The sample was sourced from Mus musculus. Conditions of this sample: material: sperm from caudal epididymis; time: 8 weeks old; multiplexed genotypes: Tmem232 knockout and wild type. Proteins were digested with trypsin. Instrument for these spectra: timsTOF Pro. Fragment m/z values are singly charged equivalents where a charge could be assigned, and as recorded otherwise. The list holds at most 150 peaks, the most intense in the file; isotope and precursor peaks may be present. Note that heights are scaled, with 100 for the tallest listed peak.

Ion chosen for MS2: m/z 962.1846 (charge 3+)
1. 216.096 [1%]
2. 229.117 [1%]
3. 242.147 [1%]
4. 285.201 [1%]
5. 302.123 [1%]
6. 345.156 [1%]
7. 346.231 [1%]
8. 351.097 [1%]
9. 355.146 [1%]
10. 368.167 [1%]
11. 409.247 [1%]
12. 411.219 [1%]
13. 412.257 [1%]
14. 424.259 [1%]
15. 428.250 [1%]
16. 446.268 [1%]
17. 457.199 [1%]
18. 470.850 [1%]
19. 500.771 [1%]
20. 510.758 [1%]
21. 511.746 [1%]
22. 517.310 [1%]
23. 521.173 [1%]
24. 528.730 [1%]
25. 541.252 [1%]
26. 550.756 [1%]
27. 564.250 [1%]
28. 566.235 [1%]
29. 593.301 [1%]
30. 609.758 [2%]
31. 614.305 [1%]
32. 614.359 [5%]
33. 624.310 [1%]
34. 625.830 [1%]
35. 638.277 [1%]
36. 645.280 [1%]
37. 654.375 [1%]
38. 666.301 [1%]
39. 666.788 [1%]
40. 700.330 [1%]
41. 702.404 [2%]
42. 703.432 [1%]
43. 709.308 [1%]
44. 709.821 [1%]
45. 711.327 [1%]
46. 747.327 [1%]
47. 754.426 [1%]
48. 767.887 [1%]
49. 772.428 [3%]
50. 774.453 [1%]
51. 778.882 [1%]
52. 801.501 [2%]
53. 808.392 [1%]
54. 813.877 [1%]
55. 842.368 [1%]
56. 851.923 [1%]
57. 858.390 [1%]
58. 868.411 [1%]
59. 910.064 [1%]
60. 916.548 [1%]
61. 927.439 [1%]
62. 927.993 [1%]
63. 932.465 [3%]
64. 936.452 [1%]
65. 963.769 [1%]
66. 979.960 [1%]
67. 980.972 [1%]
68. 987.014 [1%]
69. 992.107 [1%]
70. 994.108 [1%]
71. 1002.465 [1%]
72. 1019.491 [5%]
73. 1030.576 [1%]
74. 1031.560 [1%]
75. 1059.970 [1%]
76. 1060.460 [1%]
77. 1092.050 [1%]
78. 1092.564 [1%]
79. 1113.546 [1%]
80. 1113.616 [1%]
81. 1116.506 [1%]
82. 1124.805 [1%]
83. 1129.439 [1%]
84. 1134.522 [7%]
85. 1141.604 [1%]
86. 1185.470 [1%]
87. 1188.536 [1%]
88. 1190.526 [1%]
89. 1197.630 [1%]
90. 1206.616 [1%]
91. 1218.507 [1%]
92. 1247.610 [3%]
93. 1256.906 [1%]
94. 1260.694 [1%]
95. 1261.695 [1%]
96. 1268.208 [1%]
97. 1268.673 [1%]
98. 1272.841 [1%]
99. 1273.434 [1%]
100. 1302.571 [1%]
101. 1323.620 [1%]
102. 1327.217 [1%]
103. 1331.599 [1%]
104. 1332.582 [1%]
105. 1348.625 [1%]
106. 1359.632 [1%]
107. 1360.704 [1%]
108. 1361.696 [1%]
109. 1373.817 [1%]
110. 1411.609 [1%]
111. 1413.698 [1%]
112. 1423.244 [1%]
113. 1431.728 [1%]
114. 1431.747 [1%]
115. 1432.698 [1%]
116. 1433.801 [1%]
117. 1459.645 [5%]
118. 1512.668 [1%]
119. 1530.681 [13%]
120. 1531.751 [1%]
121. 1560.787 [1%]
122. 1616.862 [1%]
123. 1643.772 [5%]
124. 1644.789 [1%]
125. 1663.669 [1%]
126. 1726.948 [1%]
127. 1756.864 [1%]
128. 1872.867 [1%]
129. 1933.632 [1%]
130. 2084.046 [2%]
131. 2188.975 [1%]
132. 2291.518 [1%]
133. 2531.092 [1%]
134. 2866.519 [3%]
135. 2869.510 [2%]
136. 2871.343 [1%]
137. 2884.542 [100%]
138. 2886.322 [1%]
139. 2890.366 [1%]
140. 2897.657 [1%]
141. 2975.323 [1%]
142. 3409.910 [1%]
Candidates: {"MQLNRPFLIFIQDHTNDVPLFLGR": "60%"}
Measured neutral mass: 2883.532 Da
What each peak is: 2884.542 p; 2084.046 b17; 801.501 y7; 1268.673 y11; 1030.576 y9; 927.993 b15 2+; 625.830 y11-H2O 2+; 1260.694 b10; 1092.050 b18 2+; 500.771 b8 2+; 1327.217 b22 2+; 1113.616 b9; 1261.695 b10 iso1; 1616.862 b13